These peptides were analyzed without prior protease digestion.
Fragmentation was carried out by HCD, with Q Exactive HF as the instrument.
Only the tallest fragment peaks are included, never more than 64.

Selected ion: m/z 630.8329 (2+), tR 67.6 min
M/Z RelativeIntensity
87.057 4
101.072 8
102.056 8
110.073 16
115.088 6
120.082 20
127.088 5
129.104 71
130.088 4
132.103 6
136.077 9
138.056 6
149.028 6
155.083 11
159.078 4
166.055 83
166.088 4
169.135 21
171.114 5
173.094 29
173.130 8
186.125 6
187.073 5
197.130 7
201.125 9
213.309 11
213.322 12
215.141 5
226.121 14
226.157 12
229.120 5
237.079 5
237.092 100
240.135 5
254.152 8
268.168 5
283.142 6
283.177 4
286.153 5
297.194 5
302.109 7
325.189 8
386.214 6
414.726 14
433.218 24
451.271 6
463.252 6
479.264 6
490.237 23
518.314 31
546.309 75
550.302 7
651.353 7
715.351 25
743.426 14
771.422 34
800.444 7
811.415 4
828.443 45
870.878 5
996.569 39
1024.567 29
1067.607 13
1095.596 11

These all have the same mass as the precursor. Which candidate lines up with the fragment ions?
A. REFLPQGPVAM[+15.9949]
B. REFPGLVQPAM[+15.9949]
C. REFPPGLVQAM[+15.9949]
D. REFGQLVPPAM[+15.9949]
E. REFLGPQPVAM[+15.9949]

Option A.

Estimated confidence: high, 99%
Ions assigned: y1 (166.055); y2 (237.092); y5 (490.237); y7 (715.351); b2 (286.153); b3 (433.218); b4 (546.309); b6 (771.422); b6^2 (386.214); b7 (828.443); b7^2 (414.726); b8^2 (463.252); b9 (1024.567); b10 (1095.596); y2-CH4SO (173.094); y7-CH4SO (651.353); b7-NH3 (811.415); a4 (518.314); a6 (743.426); a7 (800.444); a9 (996.569); a10 (1067.607); internal GP-CO (127.088); internal GP (155.083); internal PV-CO (169.135); internal VA (171.114); internal PV (197.130); internal PQ (226.121); internal GPV (254.152); internal PVA (268.168); internal PQG (283.142); internal GPVA (325.189); internal PQGPV (479.264); internal PQGPVA (550.302); Imm-Q (101.072); Imm-E (102.056); Imm-F (120.082)